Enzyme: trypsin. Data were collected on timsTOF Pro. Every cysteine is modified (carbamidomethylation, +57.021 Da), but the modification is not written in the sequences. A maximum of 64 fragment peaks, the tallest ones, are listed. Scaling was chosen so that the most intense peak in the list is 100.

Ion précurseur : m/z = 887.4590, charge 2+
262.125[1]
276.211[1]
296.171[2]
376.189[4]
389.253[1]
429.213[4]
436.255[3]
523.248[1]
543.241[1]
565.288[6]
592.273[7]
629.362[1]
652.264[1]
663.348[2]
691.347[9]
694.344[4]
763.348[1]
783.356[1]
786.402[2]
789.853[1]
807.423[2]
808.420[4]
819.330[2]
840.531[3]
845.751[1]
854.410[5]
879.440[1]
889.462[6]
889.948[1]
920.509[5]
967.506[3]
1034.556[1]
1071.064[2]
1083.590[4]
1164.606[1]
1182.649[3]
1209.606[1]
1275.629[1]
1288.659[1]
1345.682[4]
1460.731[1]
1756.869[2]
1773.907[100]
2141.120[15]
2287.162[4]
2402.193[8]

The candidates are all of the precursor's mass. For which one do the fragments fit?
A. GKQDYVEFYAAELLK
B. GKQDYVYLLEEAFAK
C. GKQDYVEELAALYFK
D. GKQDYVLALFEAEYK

Option B. Tally of matched b and y ions: 7 for A, 15 for B, 7 for C and 7 for D.

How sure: near certain
Marked peaks: 296.171 [b3-H2O] | 429.213 [b4] | 436.255 [y4] | 565.288 [y5] | 592.273 [b5] | 663.348 [a6] | 691.347 [b6] | 694.344 [y6] | 807.423 [y7] | 854.410 [b7] | 920.509 [y8] | 967.506 [b8] | 1083.590 [y9] | 1182.649 [y10] | 1209.606 [b10] | 1345.682 [y11] | 1460.731 [y12] | 1773.907 [p]
Probably co-isolated: LFDFPYYQQETYNLPVALANKK/3 at m/z 888.12, with 376.189 [b3] | 389.253 [y3] | 840.531 [y8] | 2402.193 [y20]